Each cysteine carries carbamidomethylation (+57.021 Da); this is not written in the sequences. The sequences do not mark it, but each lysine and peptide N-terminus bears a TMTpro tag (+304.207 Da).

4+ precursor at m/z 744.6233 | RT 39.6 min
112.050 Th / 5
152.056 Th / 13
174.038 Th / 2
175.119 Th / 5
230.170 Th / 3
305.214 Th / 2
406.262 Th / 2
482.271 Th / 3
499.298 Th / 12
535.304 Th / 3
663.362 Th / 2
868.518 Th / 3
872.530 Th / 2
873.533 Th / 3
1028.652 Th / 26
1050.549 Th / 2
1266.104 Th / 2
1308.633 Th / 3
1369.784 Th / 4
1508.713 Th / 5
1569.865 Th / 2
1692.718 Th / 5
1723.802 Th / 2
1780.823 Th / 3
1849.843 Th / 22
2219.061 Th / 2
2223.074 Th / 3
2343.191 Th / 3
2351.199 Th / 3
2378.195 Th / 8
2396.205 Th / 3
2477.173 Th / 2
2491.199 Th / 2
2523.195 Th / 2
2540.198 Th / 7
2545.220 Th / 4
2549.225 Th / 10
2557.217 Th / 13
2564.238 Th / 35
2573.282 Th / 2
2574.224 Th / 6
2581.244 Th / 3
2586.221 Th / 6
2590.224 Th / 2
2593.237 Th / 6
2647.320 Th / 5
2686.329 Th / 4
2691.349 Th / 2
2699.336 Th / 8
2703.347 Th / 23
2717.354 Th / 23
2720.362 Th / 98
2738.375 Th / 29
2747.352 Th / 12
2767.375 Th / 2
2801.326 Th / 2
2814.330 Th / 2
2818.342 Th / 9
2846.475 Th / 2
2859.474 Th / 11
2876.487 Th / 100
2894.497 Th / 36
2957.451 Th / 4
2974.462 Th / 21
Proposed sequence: TEQSSGREEAESQGS(ph)PKPLNR
Posterior probability: 0.98
PTMs: phosphorylation on S15
Molecular formula: C107[13C]14H202N33[15N]4O47P
Monoisotopic mass: 2974.4643 Da
Mass error: -0.1 ppm
Share of listed intensity explained: 19%
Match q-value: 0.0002
Protein: Lysine-specific demethylase 7A (Kdm7a, Q3UWM4)
Order taken from the database: S4-R7, A10-E11, S12-Q13, P16-K17, L19-N20
Ions assigned: y(1) = 175.119 | whole tag = 305.214 | b(1) = 406.262 | y(4)-17 = 482.271 | y(4) = 499.298 | b(2) = 535.304 | b(3) = 663.362 | y(6) = 1028.652 | b(7) = 1050.549 | b(9) = 1308.633 | y(10)-98 = 1369.784 | b(11) = 1508.713 | y(12)-98 = 1569.865 | b(13) = 1723.802 | b(14) = 1780.823 | b(15)-98 = 1849.843 | y(19)-98 = 2343.191 | b(17) = 2477.173 | b(18)-17 = 2557.217 | b(18) = 2574.224

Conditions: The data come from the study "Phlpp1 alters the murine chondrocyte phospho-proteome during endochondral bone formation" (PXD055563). The sample was prepared from Mus musculus. Sample conditions: material: chondrocytes; extract: phosphopeptide enriched (Fe-NTA); fraction: 01. Enzyme used for proteolysis: trypsin. The mass spectrometer was Orbitrap Fusion Lumos.